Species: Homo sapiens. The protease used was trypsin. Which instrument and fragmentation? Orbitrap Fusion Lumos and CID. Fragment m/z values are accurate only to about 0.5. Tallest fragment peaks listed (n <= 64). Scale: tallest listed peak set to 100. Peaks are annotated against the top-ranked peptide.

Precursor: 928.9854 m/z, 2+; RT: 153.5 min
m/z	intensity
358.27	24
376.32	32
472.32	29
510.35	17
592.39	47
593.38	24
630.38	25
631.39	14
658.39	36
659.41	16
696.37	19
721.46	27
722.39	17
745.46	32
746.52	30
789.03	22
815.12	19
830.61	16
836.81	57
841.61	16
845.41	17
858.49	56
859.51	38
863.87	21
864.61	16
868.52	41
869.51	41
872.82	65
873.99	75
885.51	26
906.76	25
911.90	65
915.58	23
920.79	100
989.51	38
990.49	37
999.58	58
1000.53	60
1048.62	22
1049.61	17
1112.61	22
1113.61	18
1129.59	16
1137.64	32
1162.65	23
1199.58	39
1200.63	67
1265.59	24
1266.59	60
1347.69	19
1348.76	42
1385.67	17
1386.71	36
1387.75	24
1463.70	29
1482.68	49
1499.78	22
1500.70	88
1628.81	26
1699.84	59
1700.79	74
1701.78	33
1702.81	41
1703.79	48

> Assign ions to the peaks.
358.27 = b(1), 376.32 = y(1), 472.32 = b(2), 592.39 = y(3), 593.38 = y(3) isotope, 630.38 = a(3), 658.39 = b(3), 659.41 = b(3) isotope, 721.46 = y(4), 745.46 = b(4), 858.49 = b(5), 859.51 = b(5) isotope, 868.52 = y(5), 989.51 = b(6), 999.58 = y(6), 1112.61 = y(7), 1113.61 = y(7) isotope, 1199.58 = y(8), 1265.59 = b(8), 1385.67 = y(9), 1463.70 = b(10)-H2O, 1499.78 = y(10)

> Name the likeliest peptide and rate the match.
(+229.16)-QNWSIMFESEK(+229.16)
Estimated probability: 99%

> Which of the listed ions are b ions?
b1, b2, b3, b4, b5, b6 and b8.

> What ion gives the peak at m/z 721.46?
Assignment for m/z 721.46: y(4), i.e. the last 4 residues (ESEK), charge 1+.

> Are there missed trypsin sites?
Zero.

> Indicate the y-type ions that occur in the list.
y1, y3, y4, y5, y6, y7, y8, y9 and y10.